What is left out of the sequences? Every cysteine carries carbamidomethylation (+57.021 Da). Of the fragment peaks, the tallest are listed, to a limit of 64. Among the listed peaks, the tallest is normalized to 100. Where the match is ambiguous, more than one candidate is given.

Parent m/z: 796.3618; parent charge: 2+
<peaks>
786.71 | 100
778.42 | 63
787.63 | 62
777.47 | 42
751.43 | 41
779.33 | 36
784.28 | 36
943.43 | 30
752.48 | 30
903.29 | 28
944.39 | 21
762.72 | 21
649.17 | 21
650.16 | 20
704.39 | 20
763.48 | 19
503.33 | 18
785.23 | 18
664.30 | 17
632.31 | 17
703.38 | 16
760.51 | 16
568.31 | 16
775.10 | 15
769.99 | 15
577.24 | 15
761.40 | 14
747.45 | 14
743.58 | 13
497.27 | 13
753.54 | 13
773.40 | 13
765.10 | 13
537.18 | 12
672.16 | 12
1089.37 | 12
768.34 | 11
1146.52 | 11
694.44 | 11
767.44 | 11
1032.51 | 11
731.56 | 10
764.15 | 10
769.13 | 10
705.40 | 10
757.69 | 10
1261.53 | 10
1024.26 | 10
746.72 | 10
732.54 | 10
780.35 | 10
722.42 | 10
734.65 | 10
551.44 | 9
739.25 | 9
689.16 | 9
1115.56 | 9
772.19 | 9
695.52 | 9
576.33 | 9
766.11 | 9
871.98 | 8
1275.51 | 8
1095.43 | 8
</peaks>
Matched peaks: y4 = 503.33, y5 +E = 632.31, y6 +A = 703.38, y9 +EIS = 1032.51, y11 +GG = 1146.52, y12 +D = 1261.53, b7 = 689.16, b11 = 1089.37, y7-NH3 = 773.40, b8-H2O = 784.28, b10-NH3 = 943.43, b8-H2O isotope = 785.23, b10-NH3 isotope = 944.39
Candidate: SNEDGGEISAEEINK
Confidence: 90%
PTMs: none
Formula: C63H102N18O30
Precursor error: +5.1 ppm
Intensity explained: 19%
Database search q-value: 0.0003
Measured neutral mass: 1590.709 Da

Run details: Sample from Magallana gigas. Experimental condition: material: gill mitochondria; extract: phosphoprotein-enriched mitochondrial proteins. Protease: trypsin. MS2 resolution: low (0.5 m/z tolerance).